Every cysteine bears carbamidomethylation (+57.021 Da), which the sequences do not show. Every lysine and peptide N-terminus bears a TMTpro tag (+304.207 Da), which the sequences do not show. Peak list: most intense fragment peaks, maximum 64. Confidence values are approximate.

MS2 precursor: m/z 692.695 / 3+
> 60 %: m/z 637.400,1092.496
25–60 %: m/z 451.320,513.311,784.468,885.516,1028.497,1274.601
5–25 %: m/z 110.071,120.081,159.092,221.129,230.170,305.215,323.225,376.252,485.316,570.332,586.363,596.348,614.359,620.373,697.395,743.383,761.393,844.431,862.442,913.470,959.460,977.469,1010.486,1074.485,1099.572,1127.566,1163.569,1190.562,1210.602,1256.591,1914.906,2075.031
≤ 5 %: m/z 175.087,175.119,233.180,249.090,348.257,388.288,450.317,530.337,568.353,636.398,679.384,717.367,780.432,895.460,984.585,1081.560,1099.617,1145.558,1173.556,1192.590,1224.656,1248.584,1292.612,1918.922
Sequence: AHTM[+15.9949]TDDVTFWK 0.99
Mods: oxidation on M4
Calculated monoisotopic mass: 2075.0643 Da
Explained intensity: 78%
Source protein: Clathrin heavy chain 1 (Cltc, P11442)
Measured neutral mass: 2075.063 Da
Peak labels:
ion	m/z
b7	1092.496
y2	637.400
y1	451.320
b7-CH4SO	1028.497
y3	784.468
y4	885.516
b9-H2O	1274.601
b2	513.311
b3	614.359
b6	977.469
b7-H2O	1074.485
b4	761.393
imm(H)	110.071
b1	376.252
b6-CH4SO	913.470
b3-H2O	596.348
imm(F)	120.081
whole tag	305.215
imm(W)	159.092
b4-H2O	743.383
b8-CH4SO	1127.566
b6-H2O	959.460
y2-NH3	620.373
a2	485.316
b5	862.442
b4-CH4SO	697.395
a3	586.363
b5-H2O	844.431
b9	1292.612
y5	984.585
a1	348.257
int(TM[+15.9949])	249.090
b8-H2O	1173.556
y6	1099.617

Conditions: The sample analysed here came from Rattus norvegicus. Recorded for this sample: material: hippocampus; time: aged (70 weeks old at start); tmt mix: ethanol gavage and water gavage rats; fraction: 4. Proteins were proteolysed with trypsin. Spectra were acquired on Q Exactive HF.